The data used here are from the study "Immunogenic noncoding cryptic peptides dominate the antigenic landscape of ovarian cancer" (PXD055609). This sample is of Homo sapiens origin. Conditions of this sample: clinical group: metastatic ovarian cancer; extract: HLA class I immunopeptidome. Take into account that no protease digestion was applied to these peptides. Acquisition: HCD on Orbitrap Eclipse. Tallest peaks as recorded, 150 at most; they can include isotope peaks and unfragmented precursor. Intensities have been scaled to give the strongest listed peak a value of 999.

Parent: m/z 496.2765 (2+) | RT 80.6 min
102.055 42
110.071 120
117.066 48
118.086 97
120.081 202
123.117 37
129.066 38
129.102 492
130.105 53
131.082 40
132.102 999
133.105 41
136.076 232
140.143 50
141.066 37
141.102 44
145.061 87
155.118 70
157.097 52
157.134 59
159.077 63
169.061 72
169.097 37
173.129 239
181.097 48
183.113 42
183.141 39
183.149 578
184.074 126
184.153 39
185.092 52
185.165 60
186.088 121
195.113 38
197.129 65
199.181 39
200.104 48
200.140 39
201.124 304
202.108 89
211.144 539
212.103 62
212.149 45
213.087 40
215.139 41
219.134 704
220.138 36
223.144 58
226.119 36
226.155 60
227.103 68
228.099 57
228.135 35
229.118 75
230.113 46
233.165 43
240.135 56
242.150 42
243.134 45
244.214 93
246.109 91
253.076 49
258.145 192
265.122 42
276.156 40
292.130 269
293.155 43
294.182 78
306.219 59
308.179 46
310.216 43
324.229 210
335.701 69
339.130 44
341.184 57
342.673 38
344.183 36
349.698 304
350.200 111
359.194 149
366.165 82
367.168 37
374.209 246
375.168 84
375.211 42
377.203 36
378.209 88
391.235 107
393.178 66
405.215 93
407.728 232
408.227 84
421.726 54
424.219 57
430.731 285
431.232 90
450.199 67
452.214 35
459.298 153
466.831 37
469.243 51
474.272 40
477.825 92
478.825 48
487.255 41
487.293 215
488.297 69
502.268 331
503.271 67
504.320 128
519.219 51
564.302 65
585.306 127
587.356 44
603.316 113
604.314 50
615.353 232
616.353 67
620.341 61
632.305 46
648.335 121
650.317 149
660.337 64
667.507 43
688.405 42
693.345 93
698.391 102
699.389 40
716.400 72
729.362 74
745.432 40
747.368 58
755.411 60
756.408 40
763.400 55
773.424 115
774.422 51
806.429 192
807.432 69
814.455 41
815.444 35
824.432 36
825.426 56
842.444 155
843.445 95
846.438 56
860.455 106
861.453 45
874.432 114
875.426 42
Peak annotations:
mz,ion
117.07,internal-GS-CO
131.08,internal-TG-CO
132.10,y1+
133.11,y1+ M+1
136.08,Imm-Y
141.07,internal-TG-H2O
145.06,internal-GS
159.08,internal-TG
183.15,a2+
184.15,a2+ M+1
201.12,y2-H2O+
211.14,b2+
212.10,internal-QT-H2O
212.15,b2+ M+1
219.13,y2+
220.14,y2+ M+1
228.10,internal-TGS-H2O
230.11,internal-QT
246.11,internal-TGS
258.15,y3-H2O+
276.16,y3+
292.13,internal-YQ
306.22,b3-H2O+
324.23,b3+
359.19,y4-H2O+
374.21,internal-PIY
375.17,internal-YQT-H2O
375.21,internal-PIY M+1
377.20,y4+
393.18,internal-YQT
405.22,internal-IYQ
450.20,internal-YQTG
459.30,a4+
487.26,y5-H2O+
487.29,b4+
488.30,b4+ M+1
502.27,internal-PIYQ
503.27,internal-PIYQ M+1
587.36,a5+
603.32,internal-PIYQT
604.31,internal-PIYQT M+1
615.35,b5+
616.35,b5+ M+1
650.32,y6-H2O+
660.34,internal-PIYQTG
688.41,a6+
698.39,b6-H2O+
699.39,b6-H2O+ M+1
716.40,b6+
755.41,b7-H2O+
756.41,b7-H2O+ M+1
763.40,y7-H2O+
773.42,b7+
774.42,b7+ M+1
842.44,b8-H2O+
843.45,b8-H2O+ M+1
860.46,b8+
861.45,b8+ M+1
Sequences that fit:
1. LPIYQTGSL, probability 98%
PTMs: none
Precursor mass error: -0.2 ppm
Share of listed intensity explained: 53%
Cleavages seen: 7 of 8
Taxon: Homo sapiens
Precursor neutral mass: 990.538 Da
Order not shown by the fragments: L1-P2